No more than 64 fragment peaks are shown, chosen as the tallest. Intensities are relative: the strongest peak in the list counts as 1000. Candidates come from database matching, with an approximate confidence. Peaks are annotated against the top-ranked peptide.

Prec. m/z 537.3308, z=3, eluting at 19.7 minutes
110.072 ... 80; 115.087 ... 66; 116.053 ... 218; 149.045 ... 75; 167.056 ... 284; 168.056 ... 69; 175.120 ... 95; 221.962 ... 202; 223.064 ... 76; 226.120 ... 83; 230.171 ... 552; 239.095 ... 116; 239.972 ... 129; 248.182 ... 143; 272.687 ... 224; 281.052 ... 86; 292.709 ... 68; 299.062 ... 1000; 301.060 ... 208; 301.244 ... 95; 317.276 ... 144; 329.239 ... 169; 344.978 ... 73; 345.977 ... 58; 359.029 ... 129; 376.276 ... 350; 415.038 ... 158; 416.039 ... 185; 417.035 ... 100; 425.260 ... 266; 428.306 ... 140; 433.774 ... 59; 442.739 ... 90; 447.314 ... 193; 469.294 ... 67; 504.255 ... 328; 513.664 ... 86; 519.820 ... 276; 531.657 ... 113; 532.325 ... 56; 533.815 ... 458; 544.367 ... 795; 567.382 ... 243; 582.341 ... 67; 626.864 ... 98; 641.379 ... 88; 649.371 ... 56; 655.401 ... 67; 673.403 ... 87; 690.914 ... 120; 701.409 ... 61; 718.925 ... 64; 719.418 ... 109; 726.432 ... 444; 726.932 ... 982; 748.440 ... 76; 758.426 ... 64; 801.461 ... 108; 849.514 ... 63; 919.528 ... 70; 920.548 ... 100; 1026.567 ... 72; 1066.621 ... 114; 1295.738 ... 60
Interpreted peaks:
mz,ion
376.276,y1 +K[+229.1629]
447.314,y2 +A
544.367,y3 +P
272.687,y3^2
673.403,y4 +E
801.461,y6 +GA
641.379,y10^2
329.239,b1 +[+229.1629]-V
428.306,b2 +V
292.709,b3^2 +R
433.774,b6^2 +PQG
469.294,b7^2 +A
1066.621,b8 +E
533.815,b8^2
582.341,b9^2 +P
655.401,y4-H2O
726.432,y5-H2O
567.382,b3-NH3
849.514,b6-NH3
425.260,b6-NH3^2
920.548,b7-NH3
301.244,a1
531.657,prec-NH3^3
230.171,intact tag
Plausible peptides:
- [+229.1629]-VVRPQGAEPAK[+229.1629] (prob. 99%)
PTMs: a TMT 6/10/11-plex tag on the N-terminus and a TMT 6/10/11-plex tag on K11; Molecular formula: C66[13C]8H126N18[15N]2O19; Calculated monoisotopic mass: 1608.9717 Da; Precursor mass error: -0.7 ppm; Intensity explained: 43%; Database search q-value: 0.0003; Measured neutral mass: 1608.971 Da; Order not fixed by the main ion series: P4-Q5

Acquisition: The specimen is from Mus musculus. Conditions of this sample: material: brain; tmt mix: wobbler and wild type; fraction: 12. The peptides result from digestion with trypsin. Source instrument: Q Exactive.